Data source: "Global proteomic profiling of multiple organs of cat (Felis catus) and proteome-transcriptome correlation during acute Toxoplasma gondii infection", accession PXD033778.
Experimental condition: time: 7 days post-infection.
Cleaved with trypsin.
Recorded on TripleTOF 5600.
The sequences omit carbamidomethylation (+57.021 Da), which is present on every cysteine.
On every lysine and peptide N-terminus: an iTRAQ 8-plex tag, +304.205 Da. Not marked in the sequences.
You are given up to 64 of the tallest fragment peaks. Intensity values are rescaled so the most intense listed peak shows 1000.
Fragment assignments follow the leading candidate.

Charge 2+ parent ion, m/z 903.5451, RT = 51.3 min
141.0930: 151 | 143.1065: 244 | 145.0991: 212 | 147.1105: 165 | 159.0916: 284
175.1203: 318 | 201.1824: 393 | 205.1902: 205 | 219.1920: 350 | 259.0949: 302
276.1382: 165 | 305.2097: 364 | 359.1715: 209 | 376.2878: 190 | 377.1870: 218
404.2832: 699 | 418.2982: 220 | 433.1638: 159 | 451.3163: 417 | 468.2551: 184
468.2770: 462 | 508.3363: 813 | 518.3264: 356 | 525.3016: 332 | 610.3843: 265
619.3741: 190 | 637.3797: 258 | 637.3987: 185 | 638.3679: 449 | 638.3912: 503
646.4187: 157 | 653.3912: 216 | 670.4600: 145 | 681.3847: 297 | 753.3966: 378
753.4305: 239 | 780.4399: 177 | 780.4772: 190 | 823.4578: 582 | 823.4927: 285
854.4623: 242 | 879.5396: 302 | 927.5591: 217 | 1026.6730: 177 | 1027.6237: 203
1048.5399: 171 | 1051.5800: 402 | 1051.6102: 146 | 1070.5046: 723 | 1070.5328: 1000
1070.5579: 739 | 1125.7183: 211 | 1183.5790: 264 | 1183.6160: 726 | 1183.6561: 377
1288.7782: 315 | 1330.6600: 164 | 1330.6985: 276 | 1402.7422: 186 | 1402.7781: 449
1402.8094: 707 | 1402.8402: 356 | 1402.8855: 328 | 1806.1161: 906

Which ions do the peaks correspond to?
* 175.1203 = y1
* 376.2878 = a1
* 377.1870 = internal NYV
* 404.2832 = b1
* 518.3264 = b2
* 653.3912 = a3
* 670.4600 = y6
* 681.3847 = b3
* 879.5396 = b5
* 927.5591 = y8
* 1125.7183 = y10
* 1288.7782 = y11
* 1402.7781 = b10-NH3
* 1402.8094 = y12

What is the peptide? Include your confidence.
VNYVVQEAIVVIR (confidence 99%)

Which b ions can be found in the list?
b1, b2, b3 and b5.

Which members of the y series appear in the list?
y1, y6, y8, y10, y11 and y12.

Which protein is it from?
AP complex subunit beta (AP2B1, A0ABI7YT77), residues 403 to 415.

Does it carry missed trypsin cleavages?
Zero missed sites.